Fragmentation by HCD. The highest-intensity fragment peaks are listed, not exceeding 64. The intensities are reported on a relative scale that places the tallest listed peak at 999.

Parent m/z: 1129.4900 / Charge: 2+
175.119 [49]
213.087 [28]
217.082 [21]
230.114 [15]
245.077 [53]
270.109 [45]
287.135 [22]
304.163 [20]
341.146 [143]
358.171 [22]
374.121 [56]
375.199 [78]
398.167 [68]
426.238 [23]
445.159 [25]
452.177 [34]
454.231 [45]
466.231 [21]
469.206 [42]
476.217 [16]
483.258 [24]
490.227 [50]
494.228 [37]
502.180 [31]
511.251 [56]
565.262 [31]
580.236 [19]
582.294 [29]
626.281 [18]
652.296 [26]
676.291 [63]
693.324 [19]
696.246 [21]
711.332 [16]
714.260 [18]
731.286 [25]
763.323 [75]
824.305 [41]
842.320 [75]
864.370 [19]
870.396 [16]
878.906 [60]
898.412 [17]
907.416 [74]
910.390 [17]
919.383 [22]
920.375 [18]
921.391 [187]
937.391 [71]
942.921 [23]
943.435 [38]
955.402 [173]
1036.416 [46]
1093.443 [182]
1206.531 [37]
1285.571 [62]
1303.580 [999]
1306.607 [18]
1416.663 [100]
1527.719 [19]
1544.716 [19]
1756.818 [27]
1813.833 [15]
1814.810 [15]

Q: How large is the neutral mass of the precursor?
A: Taking the proton mass 1.00728 off the m/z and then multiplying by 2 gives 2256.965 Da.

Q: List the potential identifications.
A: DEEAGPDQLPLGDGTSGEDAER
Est. probability: 0.99

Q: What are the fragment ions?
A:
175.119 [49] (y1)
213.087 [28] (int PD)
217.082 [21] (a2)
230.114 [15] (?)
245.077 [53] (b2)
270.109 [45] (int GPD)
287.135 [22] (y2-NH3)
304.163 [20] (y2)
341.146 [143] (int PDQ)
358.171 [22] (y3-NH3)
374.121 [56] (b3)
375.199 [78] (y3)
398.167 [68] (int GPDQ)
426.238 [23] (?)
445.159 [25] (b4)
452.177 [34] (?)
454.231 [45] (int PDQL)
466.231 [21] (?)
469.206 [42] (?)
476.217 [16] (?)
483.258 [24] (?)
490.227 [50] (y4)
494.228 [37] (?)
502.180 [31] (b5)
511.251 [56] (?)
565.262 [31] (?)
580.236 [19] (?)
582.294 [29] (?)
626.281 [18] (?)
652.296 [26] (y13²⁺)
676.291 [63] (y6)
693.324 [19] (?)
696.246 [21] (b7-H2O)
711.332 [16] (?)
714.260 [18] (b7)
731.286 [25] (?)
763.323 [75] (y7)
824.305 [41] (b8-H2O)
842.320 [75] (b8)
864.370 [19] (y8)
870.396 [16] (y17-NH3²⁺)
878.906 [60] (y17²⁺)
898.412 [17] (y18-H2O²⁺)
907.416 [74] (y18²⁺)
910.390 [17] (?)
919.383 [22] (?)
920.375 [18] (?)
921.391 [187] (y9)
937.391 [71] (b9-H2O)
942.921 [23] (?)
943.435 [38] (?)
955.402 [173] (b9)
1036.416 [46] (y10)
1093.443 [182] (y11)
1206.531 [37] (y12)
1285.571 [62] (y13-H2O)
1303.580 [999] (y13)
1306.607 [18] (?)
1416.663 [100] (y14)
1527.719 [19] (?)
1544.716 [19] (y15)
1756.818 [27] (y17)
1813.833 [15] (y18)
1814.810 [15] (?)